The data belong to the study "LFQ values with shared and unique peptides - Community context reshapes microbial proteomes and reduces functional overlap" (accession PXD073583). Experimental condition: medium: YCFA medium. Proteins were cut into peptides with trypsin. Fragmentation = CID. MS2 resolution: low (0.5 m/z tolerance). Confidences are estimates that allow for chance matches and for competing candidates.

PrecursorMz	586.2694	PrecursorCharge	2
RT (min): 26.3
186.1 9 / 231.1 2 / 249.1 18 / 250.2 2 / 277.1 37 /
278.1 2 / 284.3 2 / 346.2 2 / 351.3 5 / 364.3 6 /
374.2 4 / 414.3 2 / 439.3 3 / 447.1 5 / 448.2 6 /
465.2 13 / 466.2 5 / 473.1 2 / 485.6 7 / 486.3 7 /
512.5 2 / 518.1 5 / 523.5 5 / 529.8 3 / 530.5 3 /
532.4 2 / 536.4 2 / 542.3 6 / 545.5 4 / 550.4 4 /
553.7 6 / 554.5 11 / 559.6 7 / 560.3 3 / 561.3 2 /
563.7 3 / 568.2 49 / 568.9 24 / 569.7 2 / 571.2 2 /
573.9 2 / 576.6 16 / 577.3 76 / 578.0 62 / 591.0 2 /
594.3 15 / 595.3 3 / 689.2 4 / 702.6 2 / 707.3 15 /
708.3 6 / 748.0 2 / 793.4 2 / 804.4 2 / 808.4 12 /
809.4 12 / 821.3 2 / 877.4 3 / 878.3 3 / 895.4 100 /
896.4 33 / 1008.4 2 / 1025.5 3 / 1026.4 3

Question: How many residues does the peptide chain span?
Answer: It contains 10 residues.

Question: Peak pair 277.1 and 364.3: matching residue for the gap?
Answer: That is a gap of 87.2, so it matches serine (S) (residue mass 87.0).

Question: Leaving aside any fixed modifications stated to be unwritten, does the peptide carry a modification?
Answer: Affirmative: oxidation on M9.

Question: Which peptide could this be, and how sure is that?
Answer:
1. FESTLENGM(+15.99)K (high, 99%)

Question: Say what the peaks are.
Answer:
y8	895.4
parent-H2O²⁺	577.3
b2	277.1
y8 13C	896.4
a2	249.1
y6 or b6	707.3
y5	594.3
y4 or b4	465.2
y7	808.4
b3	364.3
y3	351.3
y8-H2O	877.4
b5-H2O	560.3
y5 13C	595.3
b9	1025.5
b7-NH3	804.4
a7	793.4
b7	821.3
b9-NH3	1008.4

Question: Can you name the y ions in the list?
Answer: y3, y5, y7 and y8.